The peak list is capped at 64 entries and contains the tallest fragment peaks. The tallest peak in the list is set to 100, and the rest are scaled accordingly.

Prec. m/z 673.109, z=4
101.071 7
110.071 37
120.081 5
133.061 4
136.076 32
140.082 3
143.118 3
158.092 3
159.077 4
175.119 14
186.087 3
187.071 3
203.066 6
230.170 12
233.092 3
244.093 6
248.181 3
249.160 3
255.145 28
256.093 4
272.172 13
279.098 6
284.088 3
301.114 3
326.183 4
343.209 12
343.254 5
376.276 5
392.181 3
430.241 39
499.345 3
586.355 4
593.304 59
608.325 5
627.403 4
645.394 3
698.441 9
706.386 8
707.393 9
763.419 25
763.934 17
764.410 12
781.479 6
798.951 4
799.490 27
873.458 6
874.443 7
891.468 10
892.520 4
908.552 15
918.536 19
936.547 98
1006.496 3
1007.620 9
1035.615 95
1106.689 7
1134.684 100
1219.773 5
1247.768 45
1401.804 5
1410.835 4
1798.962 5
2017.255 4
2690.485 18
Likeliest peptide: (+229.16)-LGVGAATHVVIYDASDQGLYSAPR
Match confidence: 0.99
Modified residues: a TMT 6/10/11-plex tag on the N-terminus | Molecular formula: C117[13C]4H190N31[15N]O37 | Monoisotopic mass: 2688.4074 Da | Bonds covered: 19 of 23 | Organism: Homo sapiens | Residues whose order the peaks leave open: G2-V3, G4-A5, D13-A14, Q17-G18
Assigned peaks:
175.119	y1
272.172	y2
343.209	y3
430.241	y4
593.304	y5
706.386	y6
891.468	y8
1006.496	y9
343.254	b1
499.345	b3
627.403	b5
698.441	b6
799.490	b7
936.547	b8
1035.615	b9
1134.684	b10
1247.768	b11
1410.835	b12
798.951	b14^2
1798.962	b16
158.092	y1-NH3
255.145	y2-NH3
326.183	y3-NH3
873.458	y8-H2O
874.443	y8-NH3
781.479	b7-H2O
918.536	b8-H2O
908.552	a8
1007.620	a9
1106.689	a10
1219.773	a11
159.077	int. AS
186.087	int. QG
187.071	int. DA
203.066	int. SD
244.093	int. DQ
279.098	int. YD
301.114	int. DQG
392.181	int. IYD
101.071	imm. Q
110.071	imm. H
136.076	imm. Y
230.170	tag ion

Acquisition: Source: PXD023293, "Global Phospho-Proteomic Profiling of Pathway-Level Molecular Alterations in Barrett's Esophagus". Organism of origin: Homo sapiens. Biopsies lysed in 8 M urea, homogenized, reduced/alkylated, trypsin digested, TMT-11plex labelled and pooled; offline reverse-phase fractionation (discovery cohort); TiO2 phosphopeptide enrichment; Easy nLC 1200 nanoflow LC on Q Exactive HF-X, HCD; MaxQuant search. Conditions of this sample: material: esophageal biopsy; multiplexed: Barrett's esophagus, paired adjacent normal and non-Barrett's control biopsies. Proteolysis: trypsin. Analysis was carried out on Q Exactive HF-X. The software merged each recognised isotope cluster into one peak at charge 1.